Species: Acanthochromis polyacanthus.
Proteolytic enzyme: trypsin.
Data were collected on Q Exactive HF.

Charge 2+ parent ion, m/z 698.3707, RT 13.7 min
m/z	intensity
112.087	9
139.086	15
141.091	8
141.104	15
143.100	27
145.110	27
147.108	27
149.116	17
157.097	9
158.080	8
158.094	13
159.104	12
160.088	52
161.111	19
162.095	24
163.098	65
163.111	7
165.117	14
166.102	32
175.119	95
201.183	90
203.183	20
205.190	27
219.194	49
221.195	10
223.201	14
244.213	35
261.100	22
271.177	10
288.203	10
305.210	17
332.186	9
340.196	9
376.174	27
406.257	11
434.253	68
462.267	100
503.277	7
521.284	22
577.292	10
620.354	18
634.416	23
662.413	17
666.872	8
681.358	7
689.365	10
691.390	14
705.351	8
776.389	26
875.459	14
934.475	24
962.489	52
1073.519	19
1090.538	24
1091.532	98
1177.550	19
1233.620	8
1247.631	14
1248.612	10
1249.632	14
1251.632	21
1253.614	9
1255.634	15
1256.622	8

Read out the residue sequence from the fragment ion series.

Precursor m/z 698.3707, charge 2+, neutral mass 1394.727 Da.

y fragments, read from the C-terminus, starting with one water and one proton (19.018):
y1 175.119: +156.101 = R
y2 288.203: +113.084 = L/I
y4 462.267: +174.064 = tentatively A + C, or S + S, order unknown
y5 577.292: +115.025 = D
y6 705.351: +128.059 = Q
y7 776.389: +71.038 = A
y8 875.459: +99.070 = V
y9 962.489: +87.030 = S
From the last y ion to the intact peptide (MH+): 433.25 = E with the terminal +304.21

b series, read from the N-terminus, starting from a proton (1.007):
b1 434.253: +433.246 = E with the terminal +304.21
b2 521.284: +87.031 = S
b3 620.354: +99.070 = V
b4 691.390: +71.036 = A
b6 934.475: +243.085 = tentatively D + Q, or E + N, or G + W, order unknown

Combined: (itraq8)-ESVAQD(174.064 Da)LR. These steps give only the mass of each gap. Mass does not tell L from I, so L stands for either.

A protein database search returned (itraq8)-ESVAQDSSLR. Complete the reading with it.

174.064 = SS (calculated 174.064)
The peptide's calculated mass is 1394.731 Da.

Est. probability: 0.99
Fragment ions: y1 = 175.119, y2 = 288.203, y4 = 462.267, y5 = 577.292, y6 = 705.351, y7 = 776.389, y8 = 875.459, y9 = 962.489, b1 = 434.253, b2 = 521.284, b3 = 620.354, b4 = 691.390, b6 = 934.475, y1-NH3 = 158.094, y2-NH3 = 271.177, b2-H2O = 503.277, b8-H2O = 1090.538, a1 = 406.257, precursor-H2O 2+ = 689.365, Imm-R-NH3 = 112.087, intact tag = 305.210